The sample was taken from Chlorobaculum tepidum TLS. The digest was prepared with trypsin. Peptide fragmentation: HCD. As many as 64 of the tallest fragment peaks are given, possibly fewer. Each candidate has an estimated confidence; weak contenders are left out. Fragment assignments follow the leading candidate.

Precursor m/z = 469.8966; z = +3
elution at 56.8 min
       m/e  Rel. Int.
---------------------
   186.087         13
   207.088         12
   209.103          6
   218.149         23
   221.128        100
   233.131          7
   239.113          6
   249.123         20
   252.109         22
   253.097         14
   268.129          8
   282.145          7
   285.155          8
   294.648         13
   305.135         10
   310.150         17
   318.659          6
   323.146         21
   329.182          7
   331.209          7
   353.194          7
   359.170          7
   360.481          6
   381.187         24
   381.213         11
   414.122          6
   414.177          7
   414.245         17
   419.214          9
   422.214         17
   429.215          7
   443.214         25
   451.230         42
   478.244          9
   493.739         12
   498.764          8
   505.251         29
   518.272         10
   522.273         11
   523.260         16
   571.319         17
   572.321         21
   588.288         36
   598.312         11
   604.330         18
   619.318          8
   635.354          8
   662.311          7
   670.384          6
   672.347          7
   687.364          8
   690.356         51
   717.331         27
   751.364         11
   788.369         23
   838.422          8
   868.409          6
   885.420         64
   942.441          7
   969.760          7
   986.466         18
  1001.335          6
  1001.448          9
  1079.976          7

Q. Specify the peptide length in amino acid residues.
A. It contains 12 residues.

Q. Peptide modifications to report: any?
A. Nope.

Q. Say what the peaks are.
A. 451.230 y3 +FER | 588.288 y4 +H | 294.648 y4(2+) | 717.331 y5 +E | 359.170 y5(2+) | 788.369 y6 +A | 885.420 y7 +P | 443.214 y7(2+) | 986.466 y8 +T | 493.739 y8(2+) | 252.109 b2 +HN | 323.146 b3 +A | 422.214 b4 +V | 523.260 b5 +T | 305.135 b3-H2O | 505.251 b5-H2O | 285.155 int. NAV | 414.177 int. EHF

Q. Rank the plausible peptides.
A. HNAVTPAEHFER
Confidence: 99%